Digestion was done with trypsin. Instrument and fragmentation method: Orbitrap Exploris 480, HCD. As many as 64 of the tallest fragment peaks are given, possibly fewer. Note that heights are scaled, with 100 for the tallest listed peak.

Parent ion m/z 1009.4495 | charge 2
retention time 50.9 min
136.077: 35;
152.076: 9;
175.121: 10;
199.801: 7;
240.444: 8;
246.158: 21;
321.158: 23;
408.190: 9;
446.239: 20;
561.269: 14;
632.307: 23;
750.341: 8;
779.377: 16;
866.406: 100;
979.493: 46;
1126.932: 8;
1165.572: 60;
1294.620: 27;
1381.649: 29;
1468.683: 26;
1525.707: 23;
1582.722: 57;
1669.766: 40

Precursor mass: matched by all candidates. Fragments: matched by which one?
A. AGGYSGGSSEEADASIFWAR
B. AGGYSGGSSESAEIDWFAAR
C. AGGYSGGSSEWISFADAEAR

AGGYSGGSSEWISFADAEAR (C).

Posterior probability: 99%
Peak labels: 136.077 Imm-Y | 175.121 y1 | 246.158 y2 | 446.239 y4 | 561.269 y5 | 632.307 y6 | 779.377 y7 | 866.406 y8 | 979.493 y9 | 1165.572 y10 | 1294.620 y11 | 1381.649 y12 | 1468.683 y13 | 1525.707 y14 | 1582.722 y15 | 1669.766 y16